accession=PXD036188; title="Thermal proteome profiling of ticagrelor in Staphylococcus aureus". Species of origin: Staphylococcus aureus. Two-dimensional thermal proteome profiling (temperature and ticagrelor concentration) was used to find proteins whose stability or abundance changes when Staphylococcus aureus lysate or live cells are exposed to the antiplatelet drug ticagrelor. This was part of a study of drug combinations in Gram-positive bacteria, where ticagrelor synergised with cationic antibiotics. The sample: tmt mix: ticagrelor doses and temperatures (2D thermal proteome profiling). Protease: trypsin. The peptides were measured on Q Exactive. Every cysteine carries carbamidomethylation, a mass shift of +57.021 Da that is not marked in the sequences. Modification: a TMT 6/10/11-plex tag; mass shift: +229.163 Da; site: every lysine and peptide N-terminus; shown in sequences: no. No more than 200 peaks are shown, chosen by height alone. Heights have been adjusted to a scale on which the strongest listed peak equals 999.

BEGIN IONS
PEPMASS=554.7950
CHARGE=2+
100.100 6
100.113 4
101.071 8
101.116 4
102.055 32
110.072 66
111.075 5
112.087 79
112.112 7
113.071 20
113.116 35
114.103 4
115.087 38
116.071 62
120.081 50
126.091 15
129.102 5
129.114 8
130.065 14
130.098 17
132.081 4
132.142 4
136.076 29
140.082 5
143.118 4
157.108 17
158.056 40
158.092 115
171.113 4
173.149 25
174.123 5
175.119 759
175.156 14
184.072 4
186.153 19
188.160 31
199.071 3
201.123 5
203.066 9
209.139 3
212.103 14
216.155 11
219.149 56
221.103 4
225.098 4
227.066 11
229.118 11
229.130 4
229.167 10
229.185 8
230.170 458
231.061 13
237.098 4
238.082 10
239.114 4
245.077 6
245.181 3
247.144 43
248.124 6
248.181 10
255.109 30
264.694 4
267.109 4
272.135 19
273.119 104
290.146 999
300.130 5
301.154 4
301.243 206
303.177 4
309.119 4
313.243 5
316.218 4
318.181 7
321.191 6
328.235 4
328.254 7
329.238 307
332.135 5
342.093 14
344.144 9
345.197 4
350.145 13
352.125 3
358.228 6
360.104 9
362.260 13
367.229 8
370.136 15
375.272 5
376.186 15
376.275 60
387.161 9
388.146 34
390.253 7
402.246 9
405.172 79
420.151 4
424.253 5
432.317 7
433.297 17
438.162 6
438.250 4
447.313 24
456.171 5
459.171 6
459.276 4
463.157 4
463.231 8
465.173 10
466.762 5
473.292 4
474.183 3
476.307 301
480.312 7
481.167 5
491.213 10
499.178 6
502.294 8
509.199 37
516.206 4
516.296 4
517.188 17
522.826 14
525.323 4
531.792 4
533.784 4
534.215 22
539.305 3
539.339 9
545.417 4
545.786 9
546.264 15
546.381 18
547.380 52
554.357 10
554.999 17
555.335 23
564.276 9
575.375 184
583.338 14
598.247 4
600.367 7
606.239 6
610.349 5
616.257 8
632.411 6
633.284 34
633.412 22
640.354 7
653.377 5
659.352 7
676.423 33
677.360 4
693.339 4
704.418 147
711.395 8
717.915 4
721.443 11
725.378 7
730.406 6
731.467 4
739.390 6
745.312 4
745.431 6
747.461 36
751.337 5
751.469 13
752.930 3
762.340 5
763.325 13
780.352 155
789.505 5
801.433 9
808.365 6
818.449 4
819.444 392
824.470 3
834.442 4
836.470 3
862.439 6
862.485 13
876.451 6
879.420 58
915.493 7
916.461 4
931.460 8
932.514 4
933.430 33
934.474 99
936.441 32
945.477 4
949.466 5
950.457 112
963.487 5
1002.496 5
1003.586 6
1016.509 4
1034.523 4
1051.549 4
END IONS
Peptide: VFVEDDR
Confidence: confident, 99%
Modified residues: only the fixed ones | Monoisotopic mass: 1107.5763 Da | Measured neutral mass: 1107.575 Da | Residues whose order the peaks leave open: none
Identified fragments: 102.055 [immonium E], 112.087 [immonium R-NH3], 120.081 [immonium F], 129.114 [immonium R], 157.108 [y1-H2O], 158.092 [y1-NH3], 175.119 [y1], 201.123 [int VE-CO], 203.066 [int DD-CO], 219.149 [int FV-CO], 227.066 [int ED-H2O], 229.118 [int VE], 230.170 [whole tag], 231.061 [int DD], 245.077 [int ED], 247.144 [int FV], 272.135 [y2-H2O], 273.119 [y2-NH3], 290.146 [y2], 301.243 [a1], 329.238 [b1], 342.093 [int EDD-H2O], 344.144 [int VED], 360.104 [int EDD], 376.186 [int FVE], 387.161 [y3-H2O], 388.146 [y3-NH3], 405.172 [y3], 459.171 [int VEDD], 476.307 [b2], 491.213 [int FVED], 516.206 [y4-H2O], 517.188 [y4-NH3], 534.215 [y4], 545.786 [precursor-H2O++], 547.380 [a3], 575.375 [b3], 616.257 [y5-NH3], 633.284 [y5], 676.423 [a4], 704.418 [b4], 762.340 [y6-H2O], 763.325 [y6-NH3], 780.352 [y6], 801.433 [b5-H2O], 819.444 [b5], 916.461 [b6-H2O], 934.474 [b6]